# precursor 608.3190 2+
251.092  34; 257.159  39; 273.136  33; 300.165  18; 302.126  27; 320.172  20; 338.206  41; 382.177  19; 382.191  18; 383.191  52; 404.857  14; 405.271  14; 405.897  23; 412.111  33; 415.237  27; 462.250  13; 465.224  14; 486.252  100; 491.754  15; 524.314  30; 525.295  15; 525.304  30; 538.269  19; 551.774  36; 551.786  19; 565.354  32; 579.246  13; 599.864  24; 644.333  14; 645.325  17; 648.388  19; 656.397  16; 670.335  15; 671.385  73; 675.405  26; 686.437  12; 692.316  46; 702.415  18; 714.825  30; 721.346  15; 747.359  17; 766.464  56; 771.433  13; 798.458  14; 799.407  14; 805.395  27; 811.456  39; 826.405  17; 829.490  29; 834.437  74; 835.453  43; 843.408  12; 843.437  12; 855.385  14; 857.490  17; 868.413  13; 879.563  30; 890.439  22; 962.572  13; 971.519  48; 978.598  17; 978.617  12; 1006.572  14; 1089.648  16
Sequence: LMHYFLTYK
Match confidence: confident, 99%
Lower-ranked matches: none
Mods: none
Chemical formula: C60H86N12O13S
Calculated mass: 1214.6158 Da
Intensity explained: 24%
Cleavages seen: 6 of 8
Observed mass: 1214.623 Da
Marked peaks: b3 (382.191); y7(2+) (486.252); y4 (524.314); y8(2+) (551.774); y5 (671.385); b5 (692.316); b6 (805.395); y6 (834.437)

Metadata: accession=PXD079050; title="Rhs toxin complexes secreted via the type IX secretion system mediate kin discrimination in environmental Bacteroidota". Organism of origin: Chryseobacterium nematophagum. Sample details: material: culture supernatant (secreted proteins); genotype: wild type; time: overnight culture; extract: TCA precipitation. The sample was digested using trypsin. Instrument used: timsTOF HT.